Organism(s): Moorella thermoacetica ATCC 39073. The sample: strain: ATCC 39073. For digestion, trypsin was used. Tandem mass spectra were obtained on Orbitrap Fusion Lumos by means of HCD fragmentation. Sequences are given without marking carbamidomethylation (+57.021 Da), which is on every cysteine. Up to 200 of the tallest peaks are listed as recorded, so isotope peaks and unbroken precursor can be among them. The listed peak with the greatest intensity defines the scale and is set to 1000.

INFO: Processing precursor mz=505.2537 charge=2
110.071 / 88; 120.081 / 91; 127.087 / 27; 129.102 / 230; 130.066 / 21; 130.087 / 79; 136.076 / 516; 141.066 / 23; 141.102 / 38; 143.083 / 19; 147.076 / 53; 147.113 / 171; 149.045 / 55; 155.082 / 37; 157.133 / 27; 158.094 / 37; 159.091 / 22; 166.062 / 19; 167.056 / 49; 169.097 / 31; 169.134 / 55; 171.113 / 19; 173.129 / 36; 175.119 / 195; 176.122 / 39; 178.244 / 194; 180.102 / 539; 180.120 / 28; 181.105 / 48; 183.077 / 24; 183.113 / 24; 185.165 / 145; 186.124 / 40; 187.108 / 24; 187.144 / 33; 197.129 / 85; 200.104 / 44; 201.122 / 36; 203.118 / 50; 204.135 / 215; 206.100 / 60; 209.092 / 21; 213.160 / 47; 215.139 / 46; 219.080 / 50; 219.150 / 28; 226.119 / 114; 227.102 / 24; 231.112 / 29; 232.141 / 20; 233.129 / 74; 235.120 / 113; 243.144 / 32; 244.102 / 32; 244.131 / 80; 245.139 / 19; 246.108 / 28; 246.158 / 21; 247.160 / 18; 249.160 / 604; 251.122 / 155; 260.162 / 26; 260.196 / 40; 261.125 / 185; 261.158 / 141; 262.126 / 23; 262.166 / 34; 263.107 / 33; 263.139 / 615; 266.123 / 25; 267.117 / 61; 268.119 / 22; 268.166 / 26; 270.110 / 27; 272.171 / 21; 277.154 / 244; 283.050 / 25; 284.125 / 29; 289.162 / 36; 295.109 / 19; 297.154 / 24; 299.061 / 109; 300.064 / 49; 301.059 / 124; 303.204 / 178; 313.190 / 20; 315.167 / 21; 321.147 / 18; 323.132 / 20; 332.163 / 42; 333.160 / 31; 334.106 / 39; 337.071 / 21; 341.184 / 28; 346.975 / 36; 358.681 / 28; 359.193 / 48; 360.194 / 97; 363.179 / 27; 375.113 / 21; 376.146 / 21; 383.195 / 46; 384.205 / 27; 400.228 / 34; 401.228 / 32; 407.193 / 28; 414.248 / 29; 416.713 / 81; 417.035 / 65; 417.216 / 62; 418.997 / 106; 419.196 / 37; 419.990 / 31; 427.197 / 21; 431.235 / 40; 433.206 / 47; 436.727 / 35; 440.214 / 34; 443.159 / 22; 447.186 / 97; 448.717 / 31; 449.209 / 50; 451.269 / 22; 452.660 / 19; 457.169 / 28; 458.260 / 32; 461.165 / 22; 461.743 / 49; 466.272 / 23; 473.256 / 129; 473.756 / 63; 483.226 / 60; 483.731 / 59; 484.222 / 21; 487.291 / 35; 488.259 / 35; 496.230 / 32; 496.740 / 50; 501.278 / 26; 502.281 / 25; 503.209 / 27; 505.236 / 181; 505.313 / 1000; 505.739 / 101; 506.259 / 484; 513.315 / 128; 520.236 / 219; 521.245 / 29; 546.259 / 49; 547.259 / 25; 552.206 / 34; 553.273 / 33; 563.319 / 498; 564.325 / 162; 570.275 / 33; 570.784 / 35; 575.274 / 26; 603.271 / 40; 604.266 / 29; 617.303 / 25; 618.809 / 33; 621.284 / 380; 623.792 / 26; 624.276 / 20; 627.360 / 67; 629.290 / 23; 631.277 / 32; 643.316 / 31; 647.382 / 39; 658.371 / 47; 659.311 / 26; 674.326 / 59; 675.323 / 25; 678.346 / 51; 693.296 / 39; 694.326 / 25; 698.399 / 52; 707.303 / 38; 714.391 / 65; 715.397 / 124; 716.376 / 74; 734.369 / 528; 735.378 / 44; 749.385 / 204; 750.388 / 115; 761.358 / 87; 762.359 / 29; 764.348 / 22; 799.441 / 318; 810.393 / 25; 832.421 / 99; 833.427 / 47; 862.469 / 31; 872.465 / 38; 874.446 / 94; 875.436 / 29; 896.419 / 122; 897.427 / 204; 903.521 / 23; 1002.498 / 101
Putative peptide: IM(ox)ADPYVGK
Match confidence: 99%
Calculated mass: 1008.4950 Da; Error: -2.1 ppm; Backbone bonds with an ion: 8 of 8; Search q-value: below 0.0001; Measured neutral mass: 1008.493 Da
Assigned peaks: 129.102 is y1-H2O; 130.087 is y1-NH3; 136.076 is Y immonium; 147.113 is y1; 186.124 is y2-H2O; 187.108 is y2-NH3; 197.129 is b2-CH4SO; 204.135 is y2; 233.129 is a2; 261.125 is b2; 262.126 is b2 isotope; 268.166 is b3-CH4SO; 284.125 is int ADP; 303.204 is y3; 332.163 is b3; 334.106 is int M(ox)AD; 360.194 is int PYV; 383.195 is b4-CH4SO; 416.713 is y8-CH4SO^2+; 417.216 is int PYVG; 419.196 is a4; 447.186 is b4; 448.717 is y8^2+; 466.272 is y4; 473.256 is precursor-CH4SO^2+; 473.756 is precursor-CH4SO^2+ isotope; 496.740 is precursor-NH3^2+; 563.319 is y5; 564.325 is y5 isotope; 678.346 is y6; 707.303 is b6; 749.385 is y7; 750.388 is y7 isotope; 832.421 is y8-CH4SO; 833.427 is y8-CH4SO isotope; 896.419 is y8
Probably mixed in: LYLTSGDNK, 2+, precursor 505.76. Ions: 261.158 is y2; 277.154 is b2; 433.206 is y4; 520.236 is y5; 621.284 is y6; 734.369 is y7; 897.427 is y8